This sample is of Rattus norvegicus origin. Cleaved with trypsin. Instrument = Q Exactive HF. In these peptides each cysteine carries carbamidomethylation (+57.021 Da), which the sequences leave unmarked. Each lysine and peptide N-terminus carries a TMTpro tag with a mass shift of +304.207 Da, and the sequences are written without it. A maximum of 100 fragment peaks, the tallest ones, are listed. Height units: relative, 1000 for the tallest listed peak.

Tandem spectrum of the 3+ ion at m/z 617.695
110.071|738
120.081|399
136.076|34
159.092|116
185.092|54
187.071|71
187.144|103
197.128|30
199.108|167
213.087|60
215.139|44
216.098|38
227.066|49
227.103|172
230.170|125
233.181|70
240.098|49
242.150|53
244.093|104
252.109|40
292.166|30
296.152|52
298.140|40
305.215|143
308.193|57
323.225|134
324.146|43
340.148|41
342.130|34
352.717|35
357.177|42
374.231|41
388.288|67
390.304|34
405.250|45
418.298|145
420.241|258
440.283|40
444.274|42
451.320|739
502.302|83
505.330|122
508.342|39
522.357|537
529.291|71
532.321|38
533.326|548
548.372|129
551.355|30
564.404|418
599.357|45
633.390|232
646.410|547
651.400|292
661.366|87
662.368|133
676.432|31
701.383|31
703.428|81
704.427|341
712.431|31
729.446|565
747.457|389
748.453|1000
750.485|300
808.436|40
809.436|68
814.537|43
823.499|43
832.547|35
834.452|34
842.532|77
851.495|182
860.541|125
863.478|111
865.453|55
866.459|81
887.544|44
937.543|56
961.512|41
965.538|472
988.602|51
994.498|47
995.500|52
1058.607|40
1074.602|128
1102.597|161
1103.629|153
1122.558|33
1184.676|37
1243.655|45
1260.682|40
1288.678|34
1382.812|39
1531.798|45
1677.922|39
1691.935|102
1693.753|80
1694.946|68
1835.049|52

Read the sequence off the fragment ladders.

With a charge of 3+, the precursor at m/z 617.695 amounts to 1850.063 Da as a neutral molecule.

y ions, from the C-terminus, starting at water plus a proton (19.018):
y1 451.320: +432.302 = K(+304.21)
y2 522.357: +71.037 = A
y3 651.400: +129.043 = E
y4 748.453: +97.053 = P
y5 863.478: +115.025 = D
What remains between the final y ion and the whole peptide (MH+)? 987.59 = a stretch of undetermined residues

b ions read from the N-terminal end; the starting point is a proton (1.007):
b1 420.241: +419.234 = D with the terminal +304.21
b2 533.326: +113.085 = L/I
b3 646.410: +113.084 = L/I
b4 747.457: +101.047 = T
b5 860.541: +113.084 = L/I
b6 988.602: +128.061 = Q
b7 1103.629: +115.027 = D

Spectrum assigned to DLITLQDPEAK (calc. 1850.065 Da). The masses do not tell L from I, so that choice is not read from the ladders.

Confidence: 99%
Annotated peaks:
- 451.320: y1
- 522.357: y2
- 651.400: y3
- 748.453: y4
- 863.478: y5
- 420.241: b1
- 533.326: b2
- 646.410: b3
- 747.457: b4
- 860.541: b5
- 988.602: b6
- 1103.629: b7
- 633.390: y3-H2O
- 729.446: b4-H2O
- 842.532: b5-H2O
- 505.330: a2
- 832.547: a5
- 185.092: int(DP-CO)
- 187.144: int(IT-CO)
- 197.128: int(IT-H2O)
- 199.108: int(PE-CO)
- 213.087: int(DP)
- 215.139: int(IT)
- 216.098: int(QD-CO)
- 227.103: int(PE)
- 242.150: int(LQ)
- 244.093: int(QD)
- 298.140: int(PEA)
- 342.130: int(DPE)
- 357.177: int(LQD)
- 305.215: intact tag